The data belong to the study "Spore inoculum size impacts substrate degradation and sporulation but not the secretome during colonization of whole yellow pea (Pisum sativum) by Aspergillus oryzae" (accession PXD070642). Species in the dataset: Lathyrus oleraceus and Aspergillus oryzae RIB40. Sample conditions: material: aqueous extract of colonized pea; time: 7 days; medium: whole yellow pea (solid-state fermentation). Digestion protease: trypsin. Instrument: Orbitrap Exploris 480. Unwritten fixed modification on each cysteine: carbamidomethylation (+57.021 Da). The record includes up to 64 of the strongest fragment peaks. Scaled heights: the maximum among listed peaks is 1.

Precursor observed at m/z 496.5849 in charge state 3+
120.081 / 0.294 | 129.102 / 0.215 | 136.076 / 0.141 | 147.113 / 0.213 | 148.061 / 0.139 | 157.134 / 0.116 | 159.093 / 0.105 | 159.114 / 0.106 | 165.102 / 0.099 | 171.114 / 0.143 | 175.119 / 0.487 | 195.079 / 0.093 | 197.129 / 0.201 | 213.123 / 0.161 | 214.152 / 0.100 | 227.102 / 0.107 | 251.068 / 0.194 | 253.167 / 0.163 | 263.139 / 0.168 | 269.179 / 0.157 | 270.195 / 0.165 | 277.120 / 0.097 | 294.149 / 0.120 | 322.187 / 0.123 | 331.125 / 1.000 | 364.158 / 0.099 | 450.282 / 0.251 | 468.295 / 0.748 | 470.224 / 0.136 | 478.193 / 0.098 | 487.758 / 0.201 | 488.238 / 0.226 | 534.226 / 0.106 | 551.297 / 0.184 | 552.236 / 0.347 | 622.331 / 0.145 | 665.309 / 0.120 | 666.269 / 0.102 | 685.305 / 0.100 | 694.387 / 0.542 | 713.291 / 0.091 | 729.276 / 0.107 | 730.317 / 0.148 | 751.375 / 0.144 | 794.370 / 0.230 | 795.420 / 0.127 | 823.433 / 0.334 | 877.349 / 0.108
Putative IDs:
1) IRPTPEELEEM[Oxidation]K | high, 99%
Molecular formula: C63H106N16O23S; Mass error: -0.6 ppm; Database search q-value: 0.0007; Protein match: DNA, SC001 (AO090001000447, Q2UNA0)
Ions assigned: y(1)-H2O = 129.102; y(1) = 147.113; b(3)-H2O^2 = 175.119; internal PE = 227.102; b(2)-NH3 = 253.167; b(2) = 270.195; y(2)-NH3 = 277.120; y(2) = 294.149; b(4)-H2O = 450.282; b(4) = 468.295; y(4)-CH4SO = 488.238; y(4)-H2O = 534.226; y(4) = 552.236; y(5) = 665.309; b(6) = 694.387; y(6) = 794.370; b(7) = 823.433